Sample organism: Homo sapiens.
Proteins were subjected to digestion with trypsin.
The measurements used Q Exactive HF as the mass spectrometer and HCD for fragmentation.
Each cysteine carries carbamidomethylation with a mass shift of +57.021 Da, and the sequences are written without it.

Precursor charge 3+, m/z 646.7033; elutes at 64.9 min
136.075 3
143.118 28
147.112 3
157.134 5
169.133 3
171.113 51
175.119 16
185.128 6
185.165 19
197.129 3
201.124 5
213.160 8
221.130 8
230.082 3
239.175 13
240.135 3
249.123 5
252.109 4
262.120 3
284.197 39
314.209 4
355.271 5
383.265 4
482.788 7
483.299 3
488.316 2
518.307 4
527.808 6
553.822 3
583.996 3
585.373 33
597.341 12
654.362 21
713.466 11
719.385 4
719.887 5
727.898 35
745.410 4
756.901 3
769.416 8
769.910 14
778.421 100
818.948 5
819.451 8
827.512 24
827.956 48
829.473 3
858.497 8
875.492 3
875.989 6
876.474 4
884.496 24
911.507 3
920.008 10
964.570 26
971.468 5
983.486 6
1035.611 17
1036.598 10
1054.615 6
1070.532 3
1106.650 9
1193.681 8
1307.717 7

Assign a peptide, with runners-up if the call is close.
1. VALVTFNSAAHNKPSLIR 0.99

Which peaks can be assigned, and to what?
- a2, 143.118
- internal-AL-28, 157.134
- b2, 171.113
- y1, 175.119
- internal-AL, 185.128
- internal-LV-28, 185.165
- internal-VT, 201.124
- internal-LV, 213.160
- internal-TF-28, 221.130
- internal-TF, 249.123
- internal-HN, 252.109
- internal-FN, 262.120
- b3, 284.197
- internal-LVT, 314.209
- a4, 355.271
- b4, 383.265
- y8(2+), 482.788
- y4, 488.316
- y9(2+), 518.307
- y10(2+), 553.822
- y5, 585.373
- y11(2+), 597.341
- y12(2+), 654.362
- y6, 713.466
- y13-17(2+), 719.385
- y13-17(2+) M+1, 719.887
- y13(2+), 727.898
- b15(2+), 769.416
- y14-17(2+), 769.910
- y14(2+), 778.421
- y15-18(2+), 818.948
- y15-18(2+) M+1, 819.451
- y7, 827.512
- y15(2+), 827.956
- y16-18(2+), 875.492
- y16-17(2+), 875.989
- y16(2+), 884.496
- y17-17(2+), 911.507
- y17(2+), 920.008
- y8, 964.570
- y9, 1035.611
- y10, 1106.650
- y11, 1193.681
- y12, 1307.717

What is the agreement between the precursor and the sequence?
Calculated m/z: 646.7022; error: +1.7 ppm.

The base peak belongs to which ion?
m/z 778.421, ion y14(2+), the last 14 residues (TFNSAAHNKPSLIR), charge 2+.

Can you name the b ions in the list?
b2, b3, b4 and b15.

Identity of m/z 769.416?
It is b15(2+) at m/z 769.416: the first 15 residues (VALVTFNSAAHNKPS), charge 2+.